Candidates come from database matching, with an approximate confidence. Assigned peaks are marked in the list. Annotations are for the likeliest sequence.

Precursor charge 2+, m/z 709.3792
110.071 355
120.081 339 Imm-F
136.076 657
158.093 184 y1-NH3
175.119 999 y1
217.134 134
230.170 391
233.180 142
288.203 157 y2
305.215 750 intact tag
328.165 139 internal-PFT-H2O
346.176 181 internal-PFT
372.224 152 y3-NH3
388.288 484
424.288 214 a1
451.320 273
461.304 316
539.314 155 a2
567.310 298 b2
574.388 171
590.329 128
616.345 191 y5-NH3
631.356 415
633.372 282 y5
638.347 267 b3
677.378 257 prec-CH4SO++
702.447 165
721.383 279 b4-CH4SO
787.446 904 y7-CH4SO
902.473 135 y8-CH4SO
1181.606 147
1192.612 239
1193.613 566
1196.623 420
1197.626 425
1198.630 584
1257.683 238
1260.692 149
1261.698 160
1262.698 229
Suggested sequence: (tmtpro)-FDAM(ox)PFTLR
Posterior probability: 99%
Modifications: a TMTpro tag on the N-terminus and oxidation on M4
Monoisotopic mass: 1416.7396 Da
Error: +3.0 ppm
Intensity explained: 46%
Backbone bonds with an ion: 5 of 8
From protein: Proliferation-associated protein 2G4 (PA2G4, Q9UQ80)
Residues: 273-281
Observed mass: 1416.744 Da
Residues the ladder does not order: F1-D2, P5-T7

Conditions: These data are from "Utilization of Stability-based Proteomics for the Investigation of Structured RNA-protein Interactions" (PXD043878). Sampled organism(s): Homo sapiens. Sample details: strain: LNCaP; material: nuclear lysate. Peptides were produced with trypsin as the protease. Acquisition: HCD on Orbitrap Exploris 480.